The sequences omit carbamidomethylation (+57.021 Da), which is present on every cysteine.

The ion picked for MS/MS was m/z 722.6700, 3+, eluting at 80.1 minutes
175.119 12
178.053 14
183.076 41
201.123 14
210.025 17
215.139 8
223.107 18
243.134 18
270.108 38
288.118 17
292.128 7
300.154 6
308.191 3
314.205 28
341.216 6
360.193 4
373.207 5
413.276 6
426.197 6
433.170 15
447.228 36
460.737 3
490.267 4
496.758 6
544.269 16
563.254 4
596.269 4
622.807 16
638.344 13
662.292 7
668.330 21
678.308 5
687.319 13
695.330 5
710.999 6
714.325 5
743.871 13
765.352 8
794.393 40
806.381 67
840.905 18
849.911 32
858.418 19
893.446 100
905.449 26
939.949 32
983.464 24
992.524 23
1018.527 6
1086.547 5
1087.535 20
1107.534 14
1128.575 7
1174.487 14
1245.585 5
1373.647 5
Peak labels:
mz,ion
183.076,b2-H2O
215.139,int. TI
243.134,int. IE
270.108,b3-H2O
288.118,b3
292.128,int. YQ
433.170,b4-H2O
447.228,y7++
496.758,y8++
622.807,y10++
668.330,y5
678.308,y11-H2O++
687.319,y11++
743.871,y12++
794.393,y13++
849.911,y14-NH3++
858.418,y14++
893.446,y7
939.949,y15++
983.464,y16++
992.524,y8
1107.534,y9
1174.487,b10
1373.647,y11
First choice: (ac)-SASYQTIEHDVPQSYRDK (confidence 90%)
Chemical formula: C93H140N26O34; Error: -6.6 ppm; Bond coverage: 11 of 17; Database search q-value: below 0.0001; Precursor neutral mass: 2164.988 Da; Stretches of unproven order: S1-A2, P12-Q13, S14-K18

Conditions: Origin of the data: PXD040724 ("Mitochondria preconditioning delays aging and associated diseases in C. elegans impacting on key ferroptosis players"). The sample derives from Caenorhabditis elegans. Experimental condition: material: whole worms; extract: tryptic digest of worm lysate. Digest: trypsin. What were the spectra measured on? Q Exactive.